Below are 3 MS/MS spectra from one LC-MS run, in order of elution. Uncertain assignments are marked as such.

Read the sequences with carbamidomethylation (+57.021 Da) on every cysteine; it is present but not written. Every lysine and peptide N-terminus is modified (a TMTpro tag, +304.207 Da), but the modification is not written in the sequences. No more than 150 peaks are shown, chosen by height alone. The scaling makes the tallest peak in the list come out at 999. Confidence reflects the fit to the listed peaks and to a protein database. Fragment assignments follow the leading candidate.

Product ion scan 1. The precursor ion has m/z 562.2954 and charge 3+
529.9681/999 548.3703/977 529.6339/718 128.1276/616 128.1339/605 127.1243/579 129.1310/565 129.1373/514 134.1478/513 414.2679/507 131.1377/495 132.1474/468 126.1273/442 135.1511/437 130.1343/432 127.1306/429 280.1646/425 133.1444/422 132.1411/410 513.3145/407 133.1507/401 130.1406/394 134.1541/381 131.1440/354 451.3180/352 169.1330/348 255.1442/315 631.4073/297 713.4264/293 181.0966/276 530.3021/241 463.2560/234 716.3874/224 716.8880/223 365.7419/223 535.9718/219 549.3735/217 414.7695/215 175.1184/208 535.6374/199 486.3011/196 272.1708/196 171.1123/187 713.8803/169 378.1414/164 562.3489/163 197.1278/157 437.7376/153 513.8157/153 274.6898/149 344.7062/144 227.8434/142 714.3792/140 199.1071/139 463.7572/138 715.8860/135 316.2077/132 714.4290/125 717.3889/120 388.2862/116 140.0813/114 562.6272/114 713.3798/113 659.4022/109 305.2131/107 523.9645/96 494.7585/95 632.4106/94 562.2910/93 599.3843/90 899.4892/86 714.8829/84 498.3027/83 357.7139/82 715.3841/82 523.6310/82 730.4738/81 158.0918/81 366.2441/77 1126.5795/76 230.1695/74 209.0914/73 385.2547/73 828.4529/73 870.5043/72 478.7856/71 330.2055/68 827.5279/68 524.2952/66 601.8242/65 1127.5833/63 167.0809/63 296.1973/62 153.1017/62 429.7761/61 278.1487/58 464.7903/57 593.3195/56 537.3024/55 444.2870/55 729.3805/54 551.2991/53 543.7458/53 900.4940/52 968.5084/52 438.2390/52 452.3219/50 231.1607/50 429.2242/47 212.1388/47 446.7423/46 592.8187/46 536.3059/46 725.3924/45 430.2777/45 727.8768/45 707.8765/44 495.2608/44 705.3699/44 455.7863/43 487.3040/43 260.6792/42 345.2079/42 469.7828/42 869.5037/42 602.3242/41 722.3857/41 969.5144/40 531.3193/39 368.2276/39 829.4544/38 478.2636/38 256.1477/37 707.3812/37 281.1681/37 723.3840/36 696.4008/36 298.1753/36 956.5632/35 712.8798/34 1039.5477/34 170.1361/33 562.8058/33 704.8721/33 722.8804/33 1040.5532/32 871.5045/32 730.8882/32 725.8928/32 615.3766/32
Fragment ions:
  529.9681 p-98^3+i
  529.6339 p-98^3
  128.1276 reporter ion
  128.1339 reporter ion
  127.1243 reporter ion
  129.1310 reporter ion
  129.1373 reporter ion
  134.1478 reporter ion
  131.1377 reporter ion
  132.1474 reporter ion
  126.1273 reporter ion
  135.1511 reporter ion
  130.1343 reporter ion
  127.1306 reporter ion
  133.1444 reporter ion
  132.1411 reporter ion
  133.1507 reporter ion
  130.1406 reporter ion
  134.1541 reporter ion
  131.1440 reporter ion
  255.1442 y2-17
  713.4264 y6
  530.3021 p-98^3+2i
  175.1184 y1
  486.3011 y4
  272.1708 y2
  437.7376 b6-98^2
  344.7062 b4-98^2
  714.4290 y6+i
  562.6272 p^3+i
  305.2131 whole tag
  494.7585 b7-98^2
  562.2910 p^3
  599.3843 y5
  899.4892 y8
  158.0918 y1-17
  1126.5795 y11-98
  385.2547 y3
  828.4529 y7
  601.8242 b9-98^2
  1127.5833 y11-98+i
  551.2991 b8-98^2
  543.7458 b7^2
  900.4940 y8+i
  968.5084 y9-98
  438.2390 b6-98^2+i
  231.1607 b1^2
  495.2608 b7-98^2+i
  487.3040 y4+i
  345.2079 b4-98^2+i
  602.3242 b9-98^2+i
  969.5144 y9-98+i
  531.3193 b2-17
  368.2276 y3-17
  829.4544 y7+i
  256.1477 y2-17+i
  696.4008 y6-17
  1039.5477 y10-98
  1040.5532 y10-98+i
Best hit: RSAS(ph)ADNLTLPR, probability 0.98
Modified residues: phosphorylation on S4 | Molecular formula: C61[13C]7H119N20[15N]2O25P | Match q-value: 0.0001 | Protein match: Cyclin-Y (CCNY, Q8ND76) | Order not fixed by the main ion series: S2-S4

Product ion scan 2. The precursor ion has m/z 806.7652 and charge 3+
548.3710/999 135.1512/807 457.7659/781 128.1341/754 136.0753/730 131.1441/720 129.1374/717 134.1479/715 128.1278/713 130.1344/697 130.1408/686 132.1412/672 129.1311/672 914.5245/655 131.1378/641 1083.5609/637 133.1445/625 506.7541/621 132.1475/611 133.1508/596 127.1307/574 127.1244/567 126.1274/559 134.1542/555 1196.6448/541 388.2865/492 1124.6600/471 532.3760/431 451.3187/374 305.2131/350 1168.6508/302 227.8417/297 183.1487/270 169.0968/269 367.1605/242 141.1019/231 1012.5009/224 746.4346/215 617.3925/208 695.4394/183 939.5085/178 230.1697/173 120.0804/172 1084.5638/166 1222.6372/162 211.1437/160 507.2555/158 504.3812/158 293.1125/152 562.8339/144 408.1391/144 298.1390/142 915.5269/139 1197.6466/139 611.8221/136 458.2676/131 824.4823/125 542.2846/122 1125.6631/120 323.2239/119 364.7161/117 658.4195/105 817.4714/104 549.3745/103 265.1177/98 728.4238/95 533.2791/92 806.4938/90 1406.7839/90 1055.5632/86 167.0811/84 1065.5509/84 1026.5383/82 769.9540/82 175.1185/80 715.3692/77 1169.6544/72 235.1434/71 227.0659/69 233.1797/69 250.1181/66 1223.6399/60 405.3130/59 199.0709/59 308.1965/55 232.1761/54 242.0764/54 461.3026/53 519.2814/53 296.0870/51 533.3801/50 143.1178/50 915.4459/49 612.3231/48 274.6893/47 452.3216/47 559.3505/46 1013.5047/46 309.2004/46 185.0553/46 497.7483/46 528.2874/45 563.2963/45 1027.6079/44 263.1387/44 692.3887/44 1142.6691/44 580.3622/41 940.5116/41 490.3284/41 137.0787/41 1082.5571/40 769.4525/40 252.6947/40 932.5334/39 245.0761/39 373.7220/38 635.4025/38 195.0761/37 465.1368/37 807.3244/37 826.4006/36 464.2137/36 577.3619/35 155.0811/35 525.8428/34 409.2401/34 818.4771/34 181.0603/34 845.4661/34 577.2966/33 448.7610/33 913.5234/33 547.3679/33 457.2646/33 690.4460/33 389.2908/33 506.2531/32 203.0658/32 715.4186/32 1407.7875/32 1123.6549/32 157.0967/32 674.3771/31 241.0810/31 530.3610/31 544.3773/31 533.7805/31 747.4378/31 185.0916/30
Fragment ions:
  548.3710 y2
  135.1512 reporter ion
  457.7659 b5-98^2
  128.1341 reporter ion
  131.1441 reporter ion
  129.1374 reporter ion
  134.1479 reporter ion
  128.1278 reporter ion
  130.1344 reporter ion
  130.1408 reporter ion
  132.1412 reporter ion
  129.1311 reporter ion
  914.5245 b5-98
  131.1378 reporter ion
  133.1445 reporter ion
  506.7541 b5^2
  132.1475 reporter ion
  133.1508 reporter ion
  127.1307 reporter ion
  127.1244 reporter ion
  126.1274 reporter ion
  134.1542 reporter ion
  1124.6600 b7-98
  451.3187 y1
  305.2131 whole tag
  1012.5009 b5
  1222.6372 b7
  507.2555 b5^2+i
  562.8339 b7-98^2
  915.5269 b5-98+i
  611.8221 b7^2
  458.2676 b5-98^2+i
  1125.6631 b7-98+i
  817.4714 b4-98
  549.3745 y2+i
  1406.7839 y10
  1223.6399 b7+i
  308.1965 internal-PLP
  915.4459 b4
  612.3231 b7^2+i
  274.6893 y2^2
  452.3216 y1+i
  1013.5047 b5+i
  497.7483 b5-18^2
  563.2963 b6^2
  1027.6079 b6-98
  409.2401 b4-98^2
  818.4771 b4-98+i
  913.5234 y6-17
  457.2646 y6-17^2
  1407.7875 y10+i
  530.3610 y2-18
Best hit: CRLT(ph)PLPHEDGPLPK, probability 0.90
Modified residues: phosphorylation on T4 | Molecular formula: C92[13C]14H175N24[15N]4O31PS | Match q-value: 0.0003 | Protein match: FRAS1-related extracellular matrix protein 3 (FREM3, P0C091) | Order not fixed by the main ion series: C1-T4, H8-L13

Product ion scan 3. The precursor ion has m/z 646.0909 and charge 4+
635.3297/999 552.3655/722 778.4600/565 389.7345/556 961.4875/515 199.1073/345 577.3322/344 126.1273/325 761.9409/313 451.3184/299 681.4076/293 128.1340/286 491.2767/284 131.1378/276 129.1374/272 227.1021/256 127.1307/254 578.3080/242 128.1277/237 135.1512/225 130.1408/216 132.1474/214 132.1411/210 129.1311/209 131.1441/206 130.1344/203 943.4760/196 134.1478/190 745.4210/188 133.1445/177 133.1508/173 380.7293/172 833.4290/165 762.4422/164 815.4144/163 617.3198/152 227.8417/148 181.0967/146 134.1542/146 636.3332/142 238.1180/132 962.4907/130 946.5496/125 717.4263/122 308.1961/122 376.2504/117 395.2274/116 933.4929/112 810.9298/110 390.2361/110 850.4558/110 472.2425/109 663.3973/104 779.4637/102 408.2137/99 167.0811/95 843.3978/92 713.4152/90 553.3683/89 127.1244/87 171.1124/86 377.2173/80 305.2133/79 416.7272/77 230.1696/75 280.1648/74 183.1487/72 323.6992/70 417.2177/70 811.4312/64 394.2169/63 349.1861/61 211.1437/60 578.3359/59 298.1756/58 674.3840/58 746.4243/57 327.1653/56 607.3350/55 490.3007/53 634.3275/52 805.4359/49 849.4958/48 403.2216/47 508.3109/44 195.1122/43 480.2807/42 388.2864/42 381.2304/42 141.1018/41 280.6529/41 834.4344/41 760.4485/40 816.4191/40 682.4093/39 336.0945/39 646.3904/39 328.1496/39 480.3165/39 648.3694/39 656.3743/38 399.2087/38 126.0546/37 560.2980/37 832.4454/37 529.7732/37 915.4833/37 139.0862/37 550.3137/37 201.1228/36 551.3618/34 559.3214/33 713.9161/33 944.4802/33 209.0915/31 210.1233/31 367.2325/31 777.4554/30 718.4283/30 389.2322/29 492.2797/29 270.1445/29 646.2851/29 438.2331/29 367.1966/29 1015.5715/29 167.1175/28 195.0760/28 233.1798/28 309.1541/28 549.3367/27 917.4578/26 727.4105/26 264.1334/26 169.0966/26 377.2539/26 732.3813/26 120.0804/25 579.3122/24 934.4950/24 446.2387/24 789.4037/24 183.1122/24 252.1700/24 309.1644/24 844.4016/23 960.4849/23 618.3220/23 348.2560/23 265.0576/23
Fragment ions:
  635.3297 b4
  552.3655 y2
  778.4600 y4
  389.7345 y4^2
  961.4875 b7
  199.1073 internal-PT
  126.1273 reporter ion
  761.9409 y12-98^2
  451.3184 y1
  681.4076 y3
  128.1340 reporter ion
  491.2767 b2
  131.1378 reporter ion
  129.1374 reporter ion
  227.1021 internal-PE
  127.1307 reporter ion
  578.3080 b3
  128.1277 reporter ion
  135.1512 reporter ion
  130.1408 reporter ion
  132.1474 reporter ion
  132.1411 reporter ion
  129.1311 reporter ion
  131.1441 reporter ion
  130.1344 reporter ion
  943.4760 b7-18
  134.1478 reporter ion
  133.1445 reporter ion
  133.1508 reporter ion
  380.7293 y4-18^2
  833.4290 b6
  762.4422 y12-98^2+i
  815.4144 b6-18
  617.3198 b4-18
  181.0967 internal-PT-18
  134.1542 reporter ion
  636.3332 b4+i
  962.4907 b7+i
  946.5496 y6
  308.1961 internal-PPL
  376.2504 b1
  395.2274 internal-PPLS
  933.4929 a7
  810.9298 y12^2
  390.2361 y4^2+i
  663.3973 y3-18
  779.4637 y4+i
  713.4152 y11-98^2
  553.3683 y2+i
  127.1244 reporter ion
  171.1124 internal-PT-28
  305.2133 whole tag
  280.1648 internal-PLS-18
  183.1487 internal-PL-28
  811.4312 y12^2+i
  211.1437 internal-PL
  298.1756 internal-PLS
  327.1653 internal-PTQ
  607.3350 a4
  805.4359 a6
  849.4958 y5
  508.3109 internal-PPLSL
  195.1122 internal-PP
  381.2304 y4-18^2+i
  141.1018 internal-PA-28
  834.4344 b6+i
  760.4485 y4-18
  816.4191 b6-18+i
  682.4093 y3+i
  336.0945 internal-S(ph)PA
  328.1496 internal-PET
  560.2980 b3-18
  550.3137 a3
  201.1228 internal-LS
  713.9161 y11-98^2+i
  944.4802 b7-18+i
  209.0915 internal-PE-18
  492.2797 b2+i
  1015.5715 y7-98
  167.1175 internal-PP-28
  309.1541 internal-PTQ-18
  169.0966 internal-PA
  377.2539 b1+i
  732.3813 b5
  579.3122 b3+i
  934.4950 a7+i
  183.1122 internal-LS-18
  618.3220 b4-18+i
  348.2560 a1
  265.0576 internal-S(ph)P
Best hit: ADSGPTQPPLSLS(ph)PAPETK, probability 0.75 or ADSGPTQPPLS(ph)LSPAPETK, probability 0.20
Localization is not certain.
Protein match: Protein transport protein Sec16A (SEC16A, O15027)

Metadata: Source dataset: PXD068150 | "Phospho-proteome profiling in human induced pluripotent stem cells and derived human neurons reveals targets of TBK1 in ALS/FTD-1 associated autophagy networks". The sample was sourced from Homo sapiens. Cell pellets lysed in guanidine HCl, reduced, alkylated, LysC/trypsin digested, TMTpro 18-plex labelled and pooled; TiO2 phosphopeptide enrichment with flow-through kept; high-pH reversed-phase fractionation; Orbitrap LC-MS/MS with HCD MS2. Sample details: method: TMTpro 18-plex, Orbitrap HCD MS2. The digestion used trypsin. The fragments were produced by HCD.